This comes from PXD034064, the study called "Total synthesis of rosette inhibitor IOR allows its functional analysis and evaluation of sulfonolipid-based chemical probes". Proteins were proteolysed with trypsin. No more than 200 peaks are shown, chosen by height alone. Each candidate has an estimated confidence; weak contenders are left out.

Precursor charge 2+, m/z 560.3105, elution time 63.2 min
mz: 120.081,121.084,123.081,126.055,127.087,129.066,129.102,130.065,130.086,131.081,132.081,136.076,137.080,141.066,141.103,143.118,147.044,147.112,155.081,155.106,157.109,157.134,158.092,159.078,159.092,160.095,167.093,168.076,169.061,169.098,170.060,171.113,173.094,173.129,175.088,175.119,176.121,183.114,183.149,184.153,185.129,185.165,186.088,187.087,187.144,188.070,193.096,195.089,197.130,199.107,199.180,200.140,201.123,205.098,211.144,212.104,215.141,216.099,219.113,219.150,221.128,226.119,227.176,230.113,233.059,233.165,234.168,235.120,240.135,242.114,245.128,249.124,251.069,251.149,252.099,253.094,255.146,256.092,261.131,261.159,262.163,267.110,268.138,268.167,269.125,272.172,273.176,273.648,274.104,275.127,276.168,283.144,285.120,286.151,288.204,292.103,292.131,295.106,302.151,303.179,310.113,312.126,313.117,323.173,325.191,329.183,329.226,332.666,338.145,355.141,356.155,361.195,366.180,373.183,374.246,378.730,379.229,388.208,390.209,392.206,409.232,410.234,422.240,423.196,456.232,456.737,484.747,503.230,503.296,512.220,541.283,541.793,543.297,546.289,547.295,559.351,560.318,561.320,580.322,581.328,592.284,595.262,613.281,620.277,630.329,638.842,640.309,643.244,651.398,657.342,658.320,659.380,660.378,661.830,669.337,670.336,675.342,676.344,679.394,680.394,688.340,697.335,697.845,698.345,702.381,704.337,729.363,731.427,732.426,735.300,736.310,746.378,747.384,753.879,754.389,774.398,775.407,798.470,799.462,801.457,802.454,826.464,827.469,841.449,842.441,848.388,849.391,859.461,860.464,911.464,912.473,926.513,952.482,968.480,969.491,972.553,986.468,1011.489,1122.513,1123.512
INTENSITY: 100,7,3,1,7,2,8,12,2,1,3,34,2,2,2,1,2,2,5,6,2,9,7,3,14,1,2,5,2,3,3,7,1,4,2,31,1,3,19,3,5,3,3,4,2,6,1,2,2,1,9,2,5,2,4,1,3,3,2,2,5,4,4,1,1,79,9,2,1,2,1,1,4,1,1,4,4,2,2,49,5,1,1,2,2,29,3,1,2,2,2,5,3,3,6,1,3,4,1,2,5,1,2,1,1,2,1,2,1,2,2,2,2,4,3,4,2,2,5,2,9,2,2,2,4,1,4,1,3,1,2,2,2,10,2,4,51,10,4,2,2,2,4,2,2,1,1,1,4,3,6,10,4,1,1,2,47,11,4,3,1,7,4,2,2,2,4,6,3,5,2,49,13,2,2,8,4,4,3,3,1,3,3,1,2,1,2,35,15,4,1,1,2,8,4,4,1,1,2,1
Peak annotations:
175.119 → y1 +R
303.179 → y2 +Q
390.209 → y3 +S
503.296 → y4 +L
675.342 → y6 +N(deam)G
746.378 → y7 +A
859.461 → y8 +L
972.553 → y9 +L
261.159 → b2 +FL
374.246 → b3 +L
157.109 → y1-H2O
158.092 → y1-NH3
286.151 → y2-NH3
373.183 → y3-NH3
658.320 → y6-NH3
841.449 → y8-H2O
842.441 → y8-NH3
233.165 → a2
143.118 → internal GL-CO
157.134 → internal LA-CO
171.113 → internal GL
173.129 → internal LS-CO
183.114 → internal LS-H2O
185.129 → internal LA
199.180 → internal LL-CO
201.123 → internal LS
216.099 → internal SQ
227.176 → internal LL
329.183 → internal LSQ
120.081 → immonium F
121.084 → immonium F M+1
176.121 → y1 M+1
234.168 → a2 M+1
262.163 → b2 M+1
676.344 → y6 M+1
747.384 → y7 M+1
860.464 → y8 M+1
Putative IDs:
1) FLLAN(deam)GLSQR - 0.95
Modifications: deamidation on N5
Intensity explained: 48%
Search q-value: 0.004
Residues the ladder does not order: N5-G6